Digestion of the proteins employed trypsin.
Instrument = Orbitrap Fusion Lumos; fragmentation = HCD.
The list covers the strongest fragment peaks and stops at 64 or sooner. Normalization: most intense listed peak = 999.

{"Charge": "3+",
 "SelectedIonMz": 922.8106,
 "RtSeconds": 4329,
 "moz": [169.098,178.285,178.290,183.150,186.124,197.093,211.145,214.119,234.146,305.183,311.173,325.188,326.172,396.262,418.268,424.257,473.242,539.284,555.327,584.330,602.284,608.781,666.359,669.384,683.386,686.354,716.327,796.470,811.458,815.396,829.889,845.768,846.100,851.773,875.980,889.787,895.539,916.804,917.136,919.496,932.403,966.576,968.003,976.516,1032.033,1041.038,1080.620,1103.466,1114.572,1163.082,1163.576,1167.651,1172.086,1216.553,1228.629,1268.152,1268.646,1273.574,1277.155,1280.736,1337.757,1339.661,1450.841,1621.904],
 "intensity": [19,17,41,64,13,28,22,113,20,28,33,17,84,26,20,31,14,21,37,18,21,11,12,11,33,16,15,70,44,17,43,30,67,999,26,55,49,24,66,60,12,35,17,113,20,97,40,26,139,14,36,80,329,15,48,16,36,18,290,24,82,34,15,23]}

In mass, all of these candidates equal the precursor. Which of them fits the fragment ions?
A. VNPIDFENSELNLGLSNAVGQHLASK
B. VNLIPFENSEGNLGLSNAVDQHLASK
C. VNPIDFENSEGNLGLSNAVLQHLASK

VNPIDFENSEGNLGLSNAVLQHLASK, candidate C. Totals of matched b and y ions: 21 for A, 7 for B and 31 for C.

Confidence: 0.99
Peak labels:
183.150 int. PI-CO
186.124 a2
197.093 b2-NH3
211.145 int. PI
214.119 b2
234.146 y2
305.183 y3
311.173 b3
325.188 int. NPI
326.172 int. PID
396.262 a4
418.268 y4
424.257 b4
473.242 int. PIDF
539.284 b5
555.327 y5
584.330 y11(2+)
602.284 int. PIDFE
666.359 y6-NH3
669.384 y13(2+)
683.386 y6
686.354 b6
716.327 int. PIDFEN
796.470 y7
811.458 y16(2+)
815.396 b7
851.773 y24(3+)
875.980 y17(2+)
889.787 y25(3+)
895.539 y8
916.804 precursor-H2O(3+)
917.136 precursor-NH3(3+)
919.496 y18(2+)
966.576 y9
968.003 y19-NH3(2+)
976.516 y19(2+)
1032.033 y20-H2O(2+)
1041.038 y20(2+)
1080.620 y10
1114.572 y21(2+)
1163.082 y22-H2O(2+)
1163.576 y22-NH3(2+)
1167.651 y11
1172.086 y22(2+)
1228.629 y23(2+)
1268.152 y24-H2O(2+)
1268.646 y24-NH3(2+)
1277.155 y24(2+)
1280.736 y12
1337.757 y13
1450.841 y14
1621.904 y16